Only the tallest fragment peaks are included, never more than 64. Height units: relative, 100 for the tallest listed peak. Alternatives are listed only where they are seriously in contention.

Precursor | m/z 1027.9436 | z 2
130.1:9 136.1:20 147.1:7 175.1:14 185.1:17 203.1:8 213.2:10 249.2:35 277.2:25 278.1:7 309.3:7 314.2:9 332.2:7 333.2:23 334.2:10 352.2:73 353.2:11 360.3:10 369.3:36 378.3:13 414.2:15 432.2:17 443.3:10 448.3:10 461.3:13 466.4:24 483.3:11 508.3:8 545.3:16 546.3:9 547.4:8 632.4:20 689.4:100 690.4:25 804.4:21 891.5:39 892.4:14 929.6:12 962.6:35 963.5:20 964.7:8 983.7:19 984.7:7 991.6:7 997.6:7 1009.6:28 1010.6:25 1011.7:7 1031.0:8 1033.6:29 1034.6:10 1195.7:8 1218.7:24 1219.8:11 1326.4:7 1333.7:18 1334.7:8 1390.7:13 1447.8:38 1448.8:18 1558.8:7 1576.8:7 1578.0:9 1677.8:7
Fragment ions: 147.1 (y1), 333.2 (y3), 448.3 (y4), 632.4 (y6), 689.4 (y7), 804.4 (y8), 891.5 (y9), 962.6 (y10), 1033.6 (y11), 1218.7 (y13), 1333.7 (y14), 1390.7 (y15), 1447.8 (y16), 1576.8 (y17), 1677.8 (y18), 277.2 (b2), 378.3 (b3), 130.1 (y1-NH3), 508.3 (y11-H2O 2+), 1558.8 (y17-H2O), 360.3 (b3-H2O), 461.3 (b4-H2O), 249.2 (a2), 690.4 (y7 13C), 892.4 (y9 13C), 963.5 (y10 13C), 1034.6 (y11 13C), 1219.8 (y13 13C), 1334.7 (y14 13C), 1448.8 (y16 13C)
Plausible peptides:
- YLTTEGGN[Deamidated]GQAASDGPSDGEK [0.95]
PTMs: deamidation on N8
Precursor error: +0.7 ppm
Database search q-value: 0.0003
From protein: CS domain-containing protein (TGME49_290730, S8G8H6)
Location: 350-370
Organism: Toxoplasma gondii

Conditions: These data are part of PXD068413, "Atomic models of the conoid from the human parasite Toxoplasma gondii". Biological source: Toxoplasma gondii. enzyme=trypsin. The mass spectrometer was Orbitrap Eclipse. Fragment m/z values are accurate only to about 0.5.